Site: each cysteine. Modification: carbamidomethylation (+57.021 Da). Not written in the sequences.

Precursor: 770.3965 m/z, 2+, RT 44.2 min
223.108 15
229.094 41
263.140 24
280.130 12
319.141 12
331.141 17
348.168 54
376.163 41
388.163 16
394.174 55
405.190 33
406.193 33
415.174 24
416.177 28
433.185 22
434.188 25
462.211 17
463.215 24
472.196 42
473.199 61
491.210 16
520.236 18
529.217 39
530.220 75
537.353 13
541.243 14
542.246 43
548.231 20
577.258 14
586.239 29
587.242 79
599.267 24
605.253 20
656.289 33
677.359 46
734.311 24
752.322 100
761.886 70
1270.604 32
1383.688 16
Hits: {"RLPVAPREACNAW": 0.80, "something unlisted": 0.20}
Neutral mass: 1538.778 Da
Ion assignments:
* 537.353 = b(5)
* 761.886 = prec-NH3 2+
* 1270.604 = y(11)
* 1383.688 = y(12)

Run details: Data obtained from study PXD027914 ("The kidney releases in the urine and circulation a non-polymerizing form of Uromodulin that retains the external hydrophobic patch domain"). Organism of origin: Homo sapiens. Sample details: method: Orbitrap Fusion Lumos, chymotrypsin digest, EThcD. The proteins were cleaved with chymotrypsin. Note that fragmentation was by HCD.